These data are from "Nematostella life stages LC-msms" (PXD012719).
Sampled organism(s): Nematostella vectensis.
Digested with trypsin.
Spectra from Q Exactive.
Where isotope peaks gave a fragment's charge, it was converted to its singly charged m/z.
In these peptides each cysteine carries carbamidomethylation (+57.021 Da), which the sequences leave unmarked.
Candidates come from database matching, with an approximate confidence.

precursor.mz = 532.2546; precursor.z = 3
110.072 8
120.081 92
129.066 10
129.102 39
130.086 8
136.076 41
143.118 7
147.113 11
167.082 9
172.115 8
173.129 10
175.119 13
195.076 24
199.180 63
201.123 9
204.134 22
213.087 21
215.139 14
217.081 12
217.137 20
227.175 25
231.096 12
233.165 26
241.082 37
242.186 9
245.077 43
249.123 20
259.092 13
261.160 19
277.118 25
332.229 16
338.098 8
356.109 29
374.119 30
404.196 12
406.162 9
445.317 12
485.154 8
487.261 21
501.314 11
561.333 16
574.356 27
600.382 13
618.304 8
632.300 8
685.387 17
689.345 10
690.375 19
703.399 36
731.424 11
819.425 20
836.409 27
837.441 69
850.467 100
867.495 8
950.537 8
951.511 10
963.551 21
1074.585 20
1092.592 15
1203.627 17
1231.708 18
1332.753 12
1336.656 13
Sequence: EEDEEIFEELKGK 99%
Calculated monoisotopic mass: 1593.7410 Da
Precursor error: +0.6 ppm
Matched intensity: 56%
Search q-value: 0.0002
From protein: ADF-H domain-containing protein (NEMVEDRAFT_v1g236760, A7RYS8)
Taxon: Nematostella vectensis
Precursor neutral mass: 1593.742 Da
Order taken from the database: none
Peak assignments:
120.081: imm F
129.102: y1-H2O
130.086: y1-NH3
147.113: y1
204.134: y2
217.081: ED-CO internal
231.096: a2
233.165: IF-CO internal
241.082: b2-H2O
242.186: LK internal
245.077: ED internal
249.123: FE-CO internal
259.092: b2
261.160: IF internal
277.118: FE internal
332.229: y3
356.109: b3-H2O
374.119: b3
406.162: FEE internal
445.317: y4
485.154: b4-H2O
574.356: y5
685.387: y6-H2O
703.399: y6
850.467: y7
963.551: y8
1074.585: y9-H2O
1092.592: y9
1203.627: y10-H2O
1336.656: y11